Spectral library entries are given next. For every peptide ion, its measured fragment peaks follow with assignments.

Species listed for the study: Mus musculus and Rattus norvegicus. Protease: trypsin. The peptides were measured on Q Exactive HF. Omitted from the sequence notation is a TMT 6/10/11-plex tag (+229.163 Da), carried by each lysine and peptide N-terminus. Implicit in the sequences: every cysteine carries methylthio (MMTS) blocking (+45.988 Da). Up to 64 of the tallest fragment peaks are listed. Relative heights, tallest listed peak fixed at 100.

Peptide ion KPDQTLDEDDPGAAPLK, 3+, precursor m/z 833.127
(110.0706, 2.29)
(120.0801, 4.03)
(136.0750, 3.44)
(155.0804, 13.45) (internal-PG)
(155.1243, 2.60)
(173.1485, 5.81)
(175.1181, 4.57)
(175.1560, 2.73)
(176.1586, 6.56)
(186.1520, 5.87)
(188.1588, 7.25)
(213.0847, 3.40) (internal-PD)
(226.1171, 14.95) (internal-PGA)
(229.1650, 4.81)
(230.1577, 6.06)
(230.1686, 100.00) (tag ion)
(297.1538, 4.65) (internal-PGAA)
(301.2411, 8.04)
(376.2729, 51.76) (y1)
(400.2546, 34.11) (b3^2)
(433.3041, 4.37)
(442.2828, 5.27)
(489.3558, 21.24) (y2)
(514.8083, 5.68) (b5^2)
(560.3937, 5.05)
(586.4089, 70.26) (y3)
(595.8077, 16.48)
(596.4895, 4.32)
(628.8627, 23.32) (b7^2)
(657.4456, 18.38) (y4)
(674.4369, 15.25)
(723.8661, 5.57)
(750.8959, 6.68) (b9^2)
(751.3993, 16.48)
(759.3851, 5.95)
(790.4450, 30.22)
(799.4023, 5.23) (b10-H2O^2)
(799.5038, 6.73) (b3)
(801.4237, 67.38)
(808.4092, 51.86) (b10^2)
(811.7759, 57.86)
(823.9106, 5.82)
(882.5529, 43.36) (y7)
(885.4485, 14.37) (b12^2)
(920.9631, 7.07) (b13^2)
(956.4801, 12.72) (b14^2)
(2468.1387, 6.08)
How sure: 0.99

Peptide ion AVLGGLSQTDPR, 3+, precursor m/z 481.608
(110.0707, 4.73)
(112.0865, 1.60) (R-NH3 immonium)
(115.0861, 2.73)
(116.0699, 3.23)
(119.0485, 2.74)
(120.0802, 16.77)
(136.0749, 19.35)
(140.0810, 3.80)
(143.1170, 2.72)
(151.0742, 2.59)
(158.0914, 6.30) (y1-NH3)
(175.1103, 1.45)
(175.1179, 36.62) (y1)
(183.0754, 2.85)
(188.1585, 1.38)
(193.0959, 3.21)
(201.0856, 1.61)
(212.1383, 1.29)
(216.0963, 4.04) (internal-SQ)
(230.1685, 42.21) (tag ion)
(235.1174, 1.54)
(254.1592, 4.15) (y2-H2O)
(255.1436, 9.75) (y2-NH3)
(272.1699, 100.00) (y2)
(273.2107, 12.21) (a1)
(285.6925, 4.72)
(301.2052, 33.03) (b1)
(307.1128, 7.68)
(327.1278, 1.35)
(343.2513, 2.51)
(364.1863, 2.80)
(367.2688, 1.40)
(372.2783, 9.43) (a2)
(376.2732, 8.59)
(386.2575, 1.29)
(386.2938, 1.52)
(400.2732, 31.27) (b2)
(414.2886, 5.23)
(429.2993, 1.47)
(431.7888, 3.40)
(457.2927, 1.47)
(485.3257, 9.81)
(485.3598, 2.19) (a3)
(488.2438, 2.92) (y4)
(489.3570, 3.11)
(491.2987, 5.18)
(513.3566, 14.29) (b3)
(538.8360, 7.82)
(556.3619, 9.36)
(568.8111, 1.24)
(570.3783, 20.54) (b4)
(599.4041, 1.23) (a5)
(616.3013, 5.64) (y5)
(620.3665, 3.09)
(626.3959, 1.30)
(627.3988, 60.45) (b5)
(648.8691, 5.11)
(684.4200, 4.09)
(700.4518, 4.49)
(703.3326, 10.94) (y6)
(712.4878, 4.83) (a6)
(739.3398, 1.41)
(740.4826, 9.69) (b6)
(809.5086, 2.33) (b7-H2O)
How sure: 0.99